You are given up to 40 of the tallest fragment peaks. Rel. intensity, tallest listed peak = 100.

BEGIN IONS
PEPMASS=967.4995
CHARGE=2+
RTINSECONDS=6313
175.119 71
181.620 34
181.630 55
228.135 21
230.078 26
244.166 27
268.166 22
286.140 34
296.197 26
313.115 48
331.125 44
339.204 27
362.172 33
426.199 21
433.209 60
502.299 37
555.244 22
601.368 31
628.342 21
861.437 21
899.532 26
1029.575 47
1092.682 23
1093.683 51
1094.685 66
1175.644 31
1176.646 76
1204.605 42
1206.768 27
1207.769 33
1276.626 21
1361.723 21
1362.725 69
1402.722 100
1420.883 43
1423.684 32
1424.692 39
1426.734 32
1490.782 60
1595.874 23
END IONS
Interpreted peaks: 230.078 (b2), 313.115 (b3-H2O), 331.125 (b3), 426.199 (b4-H2O), 502.299 (y4), 555.244 (b6-NH3), 601.368 (y5), 899.532 (y8), 1175.644 (y10), 1176.646 (y10 iso1), 1361.723 (y11), 1362.725 (y11 iso1)
First choice: DNTLGAWFEAQVVQVQK as its M+1 isotope, 90%
Modified residues: none | Chemical formula: C87H133N23O27 | Calculated monoisotopic mass: 1931.9741 Da | Backbone bonds with an ion: 7 of 16 | Order taken from the database: D1-N2, L4-A6, F8-E9, A10-V12, Q14-K17

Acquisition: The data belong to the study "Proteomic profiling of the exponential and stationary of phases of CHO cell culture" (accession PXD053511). Source species: Cricetulus griseus. Conditions of this sample: strain: CHO-K1GS (non-antibody producing); material: cell pellet; medium: CD FortiCHO with 4 mM L-glutamine; treatment: cycloheximide before harvest; dose: 100 µg/ml for 5 min; time: 96 h (exponential phase). The enzyme used for digestion was trypsin. The instrument in this experiment was Orbitrap Eclipse; ions were fragmented by HCD.